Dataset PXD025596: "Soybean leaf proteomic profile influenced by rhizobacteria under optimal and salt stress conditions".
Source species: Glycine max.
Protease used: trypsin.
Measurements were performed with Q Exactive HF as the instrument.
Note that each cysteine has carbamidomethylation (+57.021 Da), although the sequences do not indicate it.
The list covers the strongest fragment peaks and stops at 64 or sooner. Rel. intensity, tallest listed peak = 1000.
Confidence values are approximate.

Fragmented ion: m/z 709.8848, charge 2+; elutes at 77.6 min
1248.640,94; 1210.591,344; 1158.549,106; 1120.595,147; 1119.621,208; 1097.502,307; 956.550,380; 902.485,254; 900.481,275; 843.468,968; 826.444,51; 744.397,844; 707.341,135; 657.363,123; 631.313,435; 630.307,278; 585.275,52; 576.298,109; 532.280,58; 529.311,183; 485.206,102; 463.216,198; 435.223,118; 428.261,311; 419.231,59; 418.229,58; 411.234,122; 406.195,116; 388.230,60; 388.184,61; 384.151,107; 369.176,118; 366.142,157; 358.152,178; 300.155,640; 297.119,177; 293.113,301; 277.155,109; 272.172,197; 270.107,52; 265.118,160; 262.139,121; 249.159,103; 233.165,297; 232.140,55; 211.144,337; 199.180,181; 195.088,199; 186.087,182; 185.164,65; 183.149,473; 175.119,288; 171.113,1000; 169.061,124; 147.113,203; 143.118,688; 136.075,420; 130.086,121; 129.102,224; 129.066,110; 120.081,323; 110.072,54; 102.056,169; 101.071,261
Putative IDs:
  AVEYIVSQTPVGR 99%
Calculated monoisotopic mass: 1417.7565 Da
Intensity explained: 55%
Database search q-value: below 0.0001
Protein: Uncharacterized protein (LOC100306108, C6SY07)
Residues: 219-231
Taxon: Glycine max
Neutral mass: 1417.755 Da
Fragment matches: 171.113 b2; 843.468 y8; 744.397 y7; 143.118 a2; 300.155 b3; 136.075 Imm-Y; 956.550 y9; 428.261 y4; 293.113 internal EY; 175.119 y1; 101.071 Imm-Q; 1119.621 y10; 463.216 b4; 529.311 y5; 102.056 Imm-E; 265.118 internal EY-CO; 657.363 y6; 411.234 y4-NH3; 435.223 a4; 406.195 internal EYI; 576.298 b5; 277.155 internal YI; 249.159 internal YI-CO; 1248.640 y11; 388.184 internal EYI-H2O; 232.140 y2; 826.444 y8-NH3